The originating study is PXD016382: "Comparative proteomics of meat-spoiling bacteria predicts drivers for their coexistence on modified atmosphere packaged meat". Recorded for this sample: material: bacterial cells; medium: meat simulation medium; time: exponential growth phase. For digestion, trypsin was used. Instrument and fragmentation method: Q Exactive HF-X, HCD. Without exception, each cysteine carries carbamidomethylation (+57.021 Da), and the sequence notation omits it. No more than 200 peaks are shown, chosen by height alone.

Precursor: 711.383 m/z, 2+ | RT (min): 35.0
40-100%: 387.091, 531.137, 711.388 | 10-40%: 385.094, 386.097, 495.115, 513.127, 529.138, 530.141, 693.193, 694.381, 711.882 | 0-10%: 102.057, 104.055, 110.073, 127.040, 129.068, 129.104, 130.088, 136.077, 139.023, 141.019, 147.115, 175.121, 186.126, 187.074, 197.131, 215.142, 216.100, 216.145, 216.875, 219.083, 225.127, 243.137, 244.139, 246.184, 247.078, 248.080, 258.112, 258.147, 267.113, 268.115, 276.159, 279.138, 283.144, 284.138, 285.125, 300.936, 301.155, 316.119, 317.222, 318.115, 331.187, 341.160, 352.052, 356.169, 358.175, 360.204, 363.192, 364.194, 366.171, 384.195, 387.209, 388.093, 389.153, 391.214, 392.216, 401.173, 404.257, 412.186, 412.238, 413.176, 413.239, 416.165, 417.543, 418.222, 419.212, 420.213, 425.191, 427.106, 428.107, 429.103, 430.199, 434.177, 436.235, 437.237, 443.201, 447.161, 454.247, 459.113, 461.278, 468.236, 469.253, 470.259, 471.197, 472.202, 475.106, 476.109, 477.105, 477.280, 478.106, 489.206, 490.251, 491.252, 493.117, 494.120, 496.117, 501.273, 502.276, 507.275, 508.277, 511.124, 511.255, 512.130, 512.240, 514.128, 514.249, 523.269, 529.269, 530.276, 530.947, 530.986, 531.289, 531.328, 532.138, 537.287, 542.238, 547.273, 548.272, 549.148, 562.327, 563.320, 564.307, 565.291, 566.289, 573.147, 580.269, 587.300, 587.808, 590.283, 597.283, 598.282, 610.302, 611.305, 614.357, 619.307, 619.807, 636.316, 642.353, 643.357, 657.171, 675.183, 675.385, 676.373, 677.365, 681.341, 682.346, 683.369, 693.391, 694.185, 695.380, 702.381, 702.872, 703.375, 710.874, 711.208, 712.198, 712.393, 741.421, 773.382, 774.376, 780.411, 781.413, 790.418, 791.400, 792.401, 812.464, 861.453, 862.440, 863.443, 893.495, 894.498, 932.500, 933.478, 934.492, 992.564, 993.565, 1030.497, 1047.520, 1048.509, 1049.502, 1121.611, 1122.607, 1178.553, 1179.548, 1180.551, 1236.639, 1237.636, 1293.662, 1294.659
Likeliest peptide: KGDEVIVASYGQR (0.90)
Elemental formula: C61H100N18O21; Calculated monoisotopic mass: 1420.7310 Da; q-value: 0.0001; Taxon: Carnobacterium maltaromaticum; Residues the ladder does not order: G11-Q12
Marked peaks: 175.121 [y1], 360.204 [y3], 523.269 [y4], 610.302 [y5], 681.341 [y6], 780.411 [y7], 893.495 [y8], 992.564 [y9], 1121.611 [y10], 1236.639 [y11], 1293.662 [y12], 186.126 [b2], 301.155 [b3], 430.199 [b4], 529.269 [b5], 642.353 [b6], 741.421 [b7], 812.464 [b8], 283.144 [b3-H2O], 412.186 [b4-H2O], 413.176 [b4-NH3], 511.255 [b5-H2O], 512.240 [b5-NH3], 501.273 [a5], 614.357 [a6], 702.381 [parent-H2O++], 702.872 [parent-NH3++], 102.057 [imm(E)], 136.077 [imm(Y)], 502.276 [a5 M+1], 530.276 [b5 M+1], 611.305 [y5 M+1], 643.357 [b6 M+1], 682.346 [y6 M+1], 703.375 [parent-NH3++ M+1], 781.413 [y7 M+1], 894.498 [y8 M+1], 993.565 [y9 M+1], 1122.607 [y10 M+1], 1237.636 [y11 M+1], 1294.659 [y12 M+1]
Probable co-eluting peptide: EIMDAANNTGSAVK [z=2] - 147.115 [y1], 243.137 [b2], 246.184 [y2], 317.222 [y3], 404.257 [y4], 461.278 [y5], 489.206 [b4], 562.327 [y6], 676.373 [y7], 790.418 [y8], 861.453 [y9], 1047.520 [y11]